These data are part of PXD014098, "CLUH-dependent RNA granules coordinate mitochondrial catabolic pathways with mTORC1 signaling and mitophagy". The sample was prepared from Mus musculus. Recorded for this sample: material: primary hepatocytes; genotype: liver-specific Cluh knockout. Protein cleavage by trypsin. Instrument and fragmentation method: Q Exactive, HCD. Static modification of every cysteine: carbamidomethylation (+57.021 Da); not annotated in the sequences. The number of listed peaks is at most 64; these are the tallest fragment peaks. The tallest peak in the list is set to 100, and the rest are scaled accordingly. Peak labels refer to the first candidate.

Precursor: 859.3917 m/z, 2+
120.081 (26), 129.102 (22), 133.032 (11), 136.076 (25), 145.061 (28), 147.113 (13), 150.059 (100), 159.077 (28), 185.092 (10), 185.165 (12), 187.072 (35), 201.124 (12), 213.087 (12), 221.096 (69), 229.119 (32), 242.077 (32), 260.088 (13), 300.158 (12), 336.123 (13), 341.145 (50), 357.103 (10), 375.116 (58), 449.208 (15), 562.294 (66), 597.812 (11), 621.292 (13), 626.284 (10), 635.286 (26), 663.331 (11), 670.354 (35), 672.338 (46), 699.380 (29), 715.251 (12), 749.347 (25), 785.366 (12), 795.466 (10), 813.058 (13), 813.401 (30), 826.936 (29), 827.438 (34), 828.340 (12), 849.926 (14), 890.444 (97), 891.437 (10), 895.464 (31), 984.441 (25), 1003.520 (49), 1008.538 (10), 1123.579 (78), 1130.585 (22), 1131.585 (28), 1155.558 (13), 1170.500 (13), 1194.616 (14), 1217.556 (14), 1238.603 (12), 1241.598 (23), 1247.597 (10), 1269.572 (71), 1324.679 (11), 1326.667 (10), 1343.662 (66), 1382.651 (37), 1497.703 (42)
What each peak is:
150.059 → y1
221.096 → y2
336.123 → y3
449.208 → y4
890.444 → y8
1003.520 → y9
1131.585 → y10
1343.662 → y12
672.338 → y12 2+
145.061 → b2
260.088 → b3
375.116 → b4
715.251 → b7
828.340 → b8
984.441 → b9
1170.500 → b11
1269.572 → b12
635.286 → b12 2+
1382.651 → b13
749.347 → b14 2+
663.331 → y12-H2O 2+
242.077 → b3-H2O
357.103 → b4-H2O
626.284 → b12-H2O 2+
159.077 → internal EG-CO
185.092 → internal DP-CO
187.072 → internal EG
201.124 → internal LD-CO
213.087 → internal DP
229.119 → internal LD
300.158 → internal LDA
341.145 → internal PDQ
Putative IDs: {"GSDDPDQIREGVLDAM": 0.99}
Mods: none
Chemical formula: C69H112N20O29S
Calculated monoisotopic mass: 1716.7625 Da
Precursor mass error: +3.7 ppm
Intensity explained: 60%
Backbone bonds with an ion: 12 of 15
Protein: Carboxylesterase 1F (Ces1f, Q91WU0)
Position in protein: 404-419
Organism: Mus musculus
Measured neutral mass: 1716.769 Da
Residues whose order the peaks leave open: G1-S2, P5-D6, E10-G11